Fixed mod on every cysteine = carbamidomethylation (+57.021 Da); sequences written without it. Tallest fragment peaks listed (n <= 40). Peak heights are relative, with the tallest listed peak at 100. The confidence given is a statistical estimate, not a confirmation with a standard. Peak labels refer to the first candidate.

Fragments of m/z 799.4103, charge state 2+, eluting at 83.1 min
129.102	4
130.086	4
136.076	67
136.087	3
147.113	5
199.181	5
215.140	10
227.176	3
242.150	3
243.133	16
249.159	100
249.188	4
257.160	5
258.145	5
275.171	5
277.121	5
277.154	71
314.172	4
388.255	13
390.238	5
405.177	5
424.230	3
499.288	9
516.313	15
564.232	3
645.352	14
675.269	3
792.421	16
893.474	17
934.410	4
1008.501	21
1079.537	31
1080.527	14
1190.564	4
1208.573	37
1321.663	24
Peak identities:
y1 +K 147.113
y2 +Q 275.171
y3 +L 388.255
y4 +Q 516.313
y5 +E 645.352
y6 +F 792.421
y7 +T 893.474
y8 +D 1008.501
y9 +A 1079.537
y10 +E 1208.573
y11 +I 1321.663
b2 +YL 277.154
b3 +I 390.238
y1-18 129.102
y1-17 130.086
y2-18 257.160
y2-17 258.145
y4-17 499.288
y10-18 1190.564
a2 249.159
LI-28 internal 199.181
IE-28 internal 215.140
LI internal 227.176
QL internal 242.150
IE internal 243.133
IEA internal 314.172
FEQ internal 405.177
Y immonium 136.076
Candidate: YLIEADTFEQLQK
Probability: 99%
Mods: none
Chemical formula: C73H112N16O24
Precursor error: +1.6 ppm
Intensity explained: 93%
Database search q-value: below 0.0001
Protein's organism: Streptococcus mutans
Order not fixed by the main ion series: Y1-L2

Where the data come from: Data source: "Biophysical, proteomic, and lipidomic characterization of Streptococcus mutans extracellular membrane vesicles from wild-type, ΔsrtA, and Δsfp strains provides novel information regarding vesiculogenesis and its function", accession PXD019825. The sample originates from Streptococcus mutans serotype C. Recorded for this sample: material: cytoplasmic membrane; medium: Terleckyj defined medium; genotype: sfp deletion. Digestion: trypsin. Run on Q Exactive HF.